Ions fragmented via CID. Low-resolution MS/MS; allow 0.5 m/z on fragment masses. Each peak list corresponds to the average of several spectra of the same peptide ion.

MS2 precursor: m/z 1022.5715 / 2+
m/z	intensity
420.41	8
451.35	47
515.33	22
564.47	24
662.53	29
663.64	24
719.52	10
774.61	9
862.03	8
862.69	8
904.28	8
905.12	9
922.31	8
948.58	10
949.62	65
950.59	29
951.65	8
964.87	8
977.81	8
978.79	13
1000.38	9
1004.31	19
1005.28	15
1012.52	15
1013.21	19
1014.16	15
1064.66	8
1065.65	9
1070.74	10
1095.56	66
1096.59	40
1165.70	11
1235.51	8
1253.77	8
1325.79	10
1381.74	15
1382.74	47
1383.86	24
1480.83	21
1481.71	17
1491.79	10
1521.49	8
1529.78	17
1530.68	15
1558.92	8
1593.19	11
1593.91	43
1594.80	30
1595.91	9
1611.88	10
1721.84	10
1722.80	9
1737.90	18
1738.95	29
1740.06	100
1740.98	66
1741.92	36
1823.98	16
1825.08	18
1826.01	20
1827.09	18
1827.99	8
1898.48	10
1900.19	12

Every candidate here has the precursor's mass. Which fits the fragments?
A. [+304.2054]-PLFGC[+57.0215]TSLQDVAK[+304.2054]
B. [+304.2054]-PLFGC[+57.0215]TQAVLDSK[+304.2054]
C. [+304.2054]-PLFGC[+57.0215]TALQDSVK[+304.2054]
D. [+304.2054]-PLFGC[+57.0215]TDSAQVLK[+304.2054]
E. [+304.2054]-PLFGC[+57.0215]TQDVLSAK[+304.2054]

It's D: [+304.2054]-PLFGC[+57.0215]TDSAQVLK[+304.2054].

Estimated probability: 0.99
Marked peaks:
1095.56 → b7
949.62 → y6
1382.74 → y10
451.35 → y1
1593.91 → b12
1096.59 → b7 iso1
1594.80 → b12 iso1
662.53 → b3
950.59 → y6 iso1
1383.86 → y10 iso1
564.47 → y2
515.33 → b2
1480.83 → b11
1529.78 → y11
1481.71 → b11 iso1
1530.68 → y11 iso1
1381.74 → b10
1165.70 → y8
719.52 → b4
1325.79 → y9
774.61 → y4-NH3
862.69 → y5
1253.77 → b9
1064.66 → y7